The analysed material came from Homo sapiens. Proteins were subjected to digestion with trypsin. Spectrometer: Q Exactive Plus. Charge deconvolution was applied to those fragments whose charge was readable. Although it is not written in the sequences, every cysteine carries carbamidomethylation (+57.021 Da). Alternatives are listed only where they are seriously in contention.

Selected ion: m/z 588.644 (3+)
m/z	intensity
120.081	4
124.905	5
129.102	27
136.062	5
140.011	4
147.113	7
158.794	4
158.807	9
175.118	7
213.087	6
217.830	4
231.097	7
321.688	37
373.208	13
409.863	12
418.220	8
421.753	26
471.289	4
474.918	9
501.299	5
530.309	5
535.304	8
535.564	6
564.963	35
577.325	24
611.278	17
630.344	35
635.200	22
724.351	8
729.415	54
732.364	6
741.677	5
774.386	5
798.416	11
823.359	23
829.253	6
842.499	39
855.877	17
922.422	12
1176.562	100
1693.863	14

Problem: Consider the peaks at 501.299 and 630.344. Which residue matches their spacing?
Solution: Subtraction gives 129.045, which matches the residue mass of glutamate (E) (129.043).

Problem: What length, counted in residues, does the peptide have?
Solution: 16 residues in total.

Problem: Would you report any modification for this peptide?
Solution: No, none to report.

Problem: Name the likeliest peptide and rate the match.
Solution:
  APNQAEPDVLVEKPEK (99%)

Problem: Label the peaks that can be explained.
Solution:
mz,ion
129.102,y1-18
147.113,y1
213.087,internal-PD
373.208,y3
421.753,y7^2
471.289,y8^2
501.299,y4
564.963,y15^3
577.325,y10^2
611.278,b6
630.344,y5
729.415,y6
798.416,y14^2
823.359,b8
842.499,y7
922.422,b9